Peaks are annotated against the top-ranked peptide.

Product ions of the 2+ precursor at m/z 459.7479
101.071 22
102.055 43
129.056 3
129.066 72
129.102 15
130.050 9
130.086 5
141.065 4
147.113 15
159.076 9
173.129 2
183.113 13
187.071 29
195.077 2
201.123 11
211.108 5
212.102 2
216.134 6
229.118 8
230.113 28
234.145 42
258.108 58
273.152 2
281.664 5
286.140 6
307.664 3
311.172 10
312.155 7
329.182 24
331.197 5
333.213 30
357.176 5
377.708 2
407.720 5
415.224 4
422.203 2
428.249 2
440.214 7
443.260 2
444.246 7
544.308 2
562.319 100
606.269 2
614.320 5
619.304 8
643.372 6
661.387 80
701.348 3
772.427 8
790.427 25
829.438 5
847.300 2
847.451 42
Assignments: y1+ = 147.11 | y2+ = 234.15 | y3+ = 333.21 | y5+ = 562.32 | y5++ = 281.66 | y6+ = 661.39 | y6++ = 331.20 | y7+ = 790.43 | y8+ = 847.45 | b2+ = 129.07 | b3+ = 258.11 | b4+ = 357.18 | y1-H2O+ = 129.10 | y1-NH3+ = 130.09 | y2-H2O+ = 216.13 | y4-H2O+ = 443.26 | y4-NH3+ = 444.25 | y5-H2O+ = 544.31 | y5-NH3++ = 273.15 | y6-H2O+ = 643.37 | y7-H2O+ = 772.43 | y8-H2O+ = 829.44 | y8-H2O++ = 415.22 | b5-H2O+ = 440.21 | a2+ = 101.07 | a3+ = 230.11 | a4+ = 329.18 | internal GE-CO = 159.08 | internal VT-CO = 173.13 | internal VT-H2O = 183.11 | internal GE = 187.07 | internal VT = 201.12 | internal EV-H2O = 211.11 | internal EV = 229.12 | internal GEV = 286.14 | internal VTQV = 428.25 | E immonium = 102.06
Best match: AGEVTQVSK (99%)
Modifications: none; Theoretical neutral mass: 917.4818 Da; Intensity explained: 91%; Backbone bonds with an ion: 7 of 8; Protein: Alveolin domain containing intermediate filament IMC7 (BN1205_052950, B9PYT6); Location: 212-220; Measured neutral mass: 917.481 Da; Residues whose order the peaks leave open: T5-Q6

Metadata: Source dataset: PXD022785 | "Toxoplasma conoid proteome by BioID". Organism of origin: Toxoplasma gondii RH. Recorded for this sample: strain: RH Δku80 TATi; material: tachyzoites; treatment: biotin; dose: 150 µM; time: 24 h; medium: ED1 medium in human foreskin fibroblasts; extract: streptavidin pulldown. For digestion, trypsin was used. Acquisition instrument: Q Exactive.